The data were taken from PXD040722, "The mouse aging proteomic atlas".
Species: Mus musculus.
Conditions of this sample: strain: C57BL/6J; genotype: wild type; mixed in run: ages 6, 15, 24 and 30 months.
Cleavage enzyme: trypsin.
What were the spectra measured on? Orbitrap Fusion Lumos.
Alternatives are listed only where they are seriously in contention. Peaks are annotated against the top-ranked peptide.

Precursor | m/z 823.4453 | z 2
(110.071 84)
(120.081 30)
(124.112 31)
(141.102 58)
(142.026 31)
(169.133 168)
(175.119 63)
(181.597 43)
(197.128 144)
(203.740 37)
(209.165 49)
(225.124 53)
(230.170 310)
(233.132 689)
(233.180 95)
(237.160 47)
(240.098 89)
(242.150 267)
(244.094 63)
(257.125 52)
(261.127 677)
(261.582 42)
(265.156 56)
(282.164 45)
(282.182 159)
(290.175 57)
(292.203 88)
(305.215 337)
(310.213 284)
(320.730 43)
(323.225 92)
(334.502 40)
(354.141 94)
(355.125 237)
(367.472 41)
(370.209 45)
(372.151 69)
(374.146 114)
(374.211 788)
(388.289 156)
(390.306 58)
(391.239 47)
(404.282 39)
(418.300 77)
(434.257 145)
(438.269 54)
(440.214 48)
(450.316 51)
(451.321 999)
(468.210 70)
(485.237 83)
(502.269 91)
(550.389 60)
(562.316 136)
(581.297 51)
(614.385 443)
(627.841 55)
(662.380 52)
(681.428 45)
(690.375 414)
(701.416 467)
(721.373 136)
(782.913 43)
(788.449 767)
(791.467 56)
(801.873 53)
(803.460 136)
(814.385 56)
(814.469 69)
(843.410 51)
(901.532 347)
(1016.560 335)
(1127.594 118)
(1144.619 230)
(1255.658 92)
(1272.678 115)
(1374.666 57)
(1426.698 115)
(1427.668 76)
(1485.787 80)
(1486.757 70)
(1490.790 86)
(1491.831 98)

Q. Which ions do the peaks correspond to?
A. b2-CH4SO+ (197.128), a2+ (233.132), LQ internal (242.150), QD internal (244.094), QQ internal (257.125), b2+ (261.127), cleaved tag (305.215), b3-CH4SO+ (310.213), LQQ internal (370.209), QQD internal (372.151), b3+ (374.211), b4-CH4SO+ (438.269), y1+ (451.321), LQQD internal (485.237), b4+ (502.269), y2+ (614.385), y8-H2O++ (627.841), y3+ (701.416), y4+ (788.449), y5+ (901.532), y6+ (1016.560), y7-NH3+ (1127.594), y7+ (1144.619), y8-NH3+ (1255.658), y8+ (1272.678)

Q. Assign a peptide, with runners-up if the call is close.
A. M(+15.99)LLQQDLSSYK(+304.21)
Assignment confidence: 99%

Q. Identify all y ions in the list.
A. y1, y2, y3, y4, y5, y6, y7 and y8.

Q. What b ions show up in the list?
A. b2, b3 and b4.

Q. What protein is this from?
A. Acyl-coenzyme A synthetase ACSM2, mitochondrial (Acsm2, Q8K0L3), residues 318 to 328.

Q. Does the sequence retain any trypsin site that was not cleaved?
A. None present.